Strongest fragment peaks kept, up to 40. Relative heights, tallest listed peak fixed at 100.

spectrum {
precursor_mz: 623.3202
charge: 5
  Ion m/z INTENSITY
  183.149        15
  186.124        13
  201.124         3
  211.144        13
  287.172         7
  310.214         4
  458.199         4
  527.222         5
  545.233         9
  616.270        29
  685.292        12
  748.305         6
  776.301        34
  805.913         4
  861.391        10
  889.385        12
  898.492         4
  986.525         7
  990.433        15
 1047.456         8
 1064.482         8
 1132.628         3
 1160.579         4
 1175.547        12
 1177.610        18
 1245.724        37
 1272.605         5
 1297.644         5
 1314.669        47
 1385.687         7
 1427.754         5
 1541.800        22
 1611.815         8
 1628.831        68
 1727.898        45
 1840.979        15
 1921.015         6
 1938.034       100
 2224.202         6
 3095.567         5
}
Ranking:
  DRDASAC[Carbamidomethyl]ITGKPIVSGGIHGRVSATGRGVW[Dioxidation]: moderate, 75%
Precursor neutral mass: 3111.565 Da
Fragment matches:
183.15  int. PI-CO
186.12  int. GK
211.14  int. PI
287.17  int. TGK
310.21  int. PIV
458.20  b4
527.22  b5-H2O
545.23  b5
616.27  b6
748.31  a7
776.30  b7
861.39  a8
889.39  b8
990.43  b9
1047.46  b10
1160.58  y11-NH3
1175.55  b11
1177.61  y11
1272.61  b12
1297.64  y12-NH3
1314.67  y12
1385.69  b13
1427.75  y13
1541.80  y15
1611.82  y16-NH3
1727.90  y17
1840.98  y18
1921.02  y19-NH3
1938.03  y19
2224.20  y22

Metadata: organism=Caenorhabditis elegans. Sample details: strain: syp-4::ha(ie29); gfp::cosa-1(meIs8); genotype: HA-tagged SYP-4, GFP-tagged COSA-1; material: meiotic nuclei from germline; time: young adult (48 hours after L1); medium: peptone-enriched nematode growth medium with E. coli OP50; treatment: bait: anti-HA antibody (SYP-4::HA); extract: anti-HA immunoprecipitation, in-gel digestion. Protease used: chymotrypsin.